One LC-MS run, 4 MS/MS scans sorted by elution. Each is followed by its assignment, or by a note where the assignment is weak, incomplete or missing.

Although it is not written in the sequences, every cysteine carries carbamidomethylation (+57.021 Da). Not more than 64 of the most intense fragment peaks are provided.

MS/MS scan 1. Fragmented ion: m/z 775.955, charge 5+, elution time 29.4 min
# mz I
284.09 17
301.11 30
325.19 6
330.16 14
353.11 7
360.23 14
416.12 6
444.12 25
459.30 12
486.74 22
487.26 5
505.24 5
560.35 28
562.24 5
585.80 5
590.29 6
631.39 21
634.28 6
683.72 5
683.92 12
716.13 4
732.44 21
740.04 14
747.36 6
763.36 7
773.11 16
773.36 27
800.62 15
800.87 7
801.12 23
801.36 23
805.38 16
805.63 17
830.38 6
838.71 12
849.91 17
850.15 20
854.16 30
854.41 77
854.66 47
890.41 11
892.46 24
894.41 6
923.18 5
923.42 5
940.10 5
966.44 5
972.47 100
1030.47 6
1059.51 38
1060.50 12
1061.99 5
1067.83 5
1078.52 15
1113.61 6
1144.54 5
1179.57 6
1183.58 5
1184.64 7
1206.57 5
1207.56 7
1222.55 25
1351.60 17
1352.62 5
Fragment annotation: 560.35 y5, 444.12 b4-H2O, 892.46 y8, 801.36 y22+++, 732.44 y7, 631.39 y6, 284.09 b3-H2O, 1078.52 y10, 360.23 y3, 459.30 y4, 1060.50 y10-H2O, 1030.47 y28+++, 590.29 y11++, 325.19 internal-PVQ, 1179.57 y11
Match: EGDCPVQSGKTWQDCEYKDAAKAATGECTATVGKR with an M+1 precursor [highly likely]
Theoretical neutral mass: 3873.7356 Da | Species: Homo sapiens

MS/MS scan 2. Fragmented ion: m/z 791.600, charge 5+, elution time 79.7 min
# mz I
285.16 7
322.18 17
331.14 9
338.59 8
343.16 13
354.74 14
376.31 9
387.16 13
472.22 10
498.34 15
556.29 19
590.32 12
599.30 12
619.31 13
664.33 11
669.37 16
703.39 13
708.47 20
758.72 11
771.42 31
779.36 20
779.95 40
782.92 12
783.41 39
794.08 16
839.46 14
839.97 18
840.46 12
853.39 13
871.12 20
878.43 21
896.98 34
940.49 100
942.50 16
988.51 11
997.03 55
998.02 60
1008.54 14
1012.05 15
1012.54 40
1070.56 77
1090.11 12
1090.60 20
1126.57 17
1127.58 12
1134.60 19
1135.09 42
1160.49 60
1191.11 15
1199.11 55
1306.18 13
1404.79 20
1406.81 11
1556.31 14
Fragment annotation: 940.49 y16++, 1070.56 y18++, 1160.49 b10, 997.03 y17++, 1199.11 y20++, 783.41 b7, 896.98 y15++, 1404.79 y12, 779.36 b15++, 556.29 b5, 1134.60 y19++, 839.97 y14++ 13C, 322.18 b3, 669.37 b6, 839.46 y14++, 343.16 internal-GGVE, 782.92 y13++, 590.32 y10++, 988.51 y17-NH3++, 472.22 b8++, 331.14 internal-CGL, 285.16 internal-AGGV
Match: AIHYALNCCGLAGGVEQFISDICPKKDVLETFTVK [highly likely]
Theoretical neutral mass: 3952.9526 Da | Species: Homo sapiens

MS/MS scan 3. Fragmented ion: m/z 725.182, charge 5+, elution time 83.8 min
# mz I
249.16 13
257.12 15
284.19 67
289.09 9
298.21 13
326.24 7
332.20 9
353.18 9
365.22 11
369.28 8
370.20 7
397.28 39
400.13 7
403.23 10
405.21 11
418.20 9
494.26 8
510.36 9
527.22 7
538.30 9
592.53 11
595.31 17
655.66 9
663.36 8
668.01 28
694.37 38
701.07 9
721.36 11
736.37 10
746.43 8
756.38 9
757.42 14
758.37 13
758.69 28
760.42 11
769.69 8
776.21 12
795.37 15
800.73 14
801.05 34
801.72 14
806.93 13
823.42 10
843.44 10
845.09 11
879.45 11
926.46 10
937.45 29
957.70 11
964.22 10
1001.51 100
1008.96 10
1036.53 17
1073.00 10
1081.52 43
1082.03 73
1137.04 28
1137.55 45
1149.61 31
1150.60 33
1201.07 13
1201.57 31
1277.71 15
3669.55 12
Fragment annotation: 1001.51 y17++, 1082.03 y18++ 13C, 284.19 b3, 1081.52 y18++, 397.28 b4, 694.37 y6, 1150.60 y10 13C, 1149.61 y10, 1201.57 y20-NH3++ 13C, 937.45 y8, 668.01 y17+++, 1137.04 y19-NH3++, 1036.53 y9, 595.31 y5, 1277.71 y11, 257.12 internal-QQ, 757.42 y13++, 1201.07 y20-NH3++, 298.21 internal-LIA, 365.22 y3, 405.21 internal-QYL, 721.36 y18+++, 879.45 y15++, 1073.00 y18-NH3++, 403.23 internal-IAFA, 823.42 y7, 418.20 internal-AFAQ, 289.09 internal-QC, 510.36 b5, 332.20 internal-IAF, 369.28 a4, 494.26 y4, 326.24 internal-LVL, 370.20 internal-LQQ
Match: ALVLIAFAQYLQQCPFEDHVKLVNEVTEFAK with an M+1 precursor [highly likely]
Theoretical neutral mass: 3619.8749 Da | Species: Homo sapiens

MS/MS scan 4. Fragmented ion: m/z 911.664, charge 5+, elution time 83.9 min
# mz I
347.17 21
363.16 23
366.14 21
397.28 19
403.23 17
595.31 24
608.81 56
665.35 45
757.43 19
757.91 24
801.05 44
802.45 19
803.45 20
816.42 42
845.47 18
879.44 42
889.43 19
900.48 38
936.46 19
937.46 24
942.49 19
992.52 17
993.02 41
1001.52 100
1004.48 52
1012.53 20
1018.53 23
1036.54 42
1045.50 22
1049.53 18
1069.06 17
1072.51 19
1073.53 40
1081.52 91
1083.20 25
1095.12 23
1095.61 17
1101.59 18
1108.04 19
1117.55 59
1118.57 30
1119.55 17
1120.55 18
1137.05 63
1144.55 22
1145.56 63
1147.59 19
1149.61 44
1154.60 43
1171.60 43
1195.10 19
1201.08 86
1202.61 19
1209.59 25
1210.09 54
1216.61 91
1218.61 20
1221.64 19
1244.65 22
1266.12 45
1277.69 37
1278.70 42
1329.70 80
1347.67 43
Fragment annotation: 1001.52 y17++, 1216.61 b11, 1081.52 y18++, 1201.08 y20-NH3++, 1329.70 b12, 1145.56 y19++, 1137.05 y19-NH3++, 1117.55 b10, 608.81 b11++, 1210.09 y20++ 13C, 1004.48 b9, 1266.12 y21++, 665.35 b12++, 1149.61 y10, 1347.67 y22++, 879.44 y15++, 1278.70 y11 13C, 1036.54 y9, 993.02 y17-NH3++, 1277.69 y11, 1209.59 y20++, 937.46 y8, 595.31 y5, 1018.53 y9-H2O, 1244.65 b32+++, 1012.53 b18++, 757.43 b14++, 1072.51 y18-H2O++, 397.28 internal-ALVL, 992.52 y17-H2O++, 1069.06 b19++
Match: DLGEENFKALVLIAFAQ[+0.9840]YLQQCPFEDHVKLVNEVTEFAK [more likely than not] or DLGEENFKALVLIAFAQYLQQCPFEDHVKLVNEVTEFAK with an M+1 precursor [less likely]
The 1 Da shift has two readings: isotope or deamidation.
Species: Homo sapiens

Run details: Sample source (organism): Homo sapiens. The sample: material: urine; method: MStern blot, Q Exactive, 75 min gradient, DDA. The peptides come from proteins digested with trypsin. MS2 fragmentation method: HCD.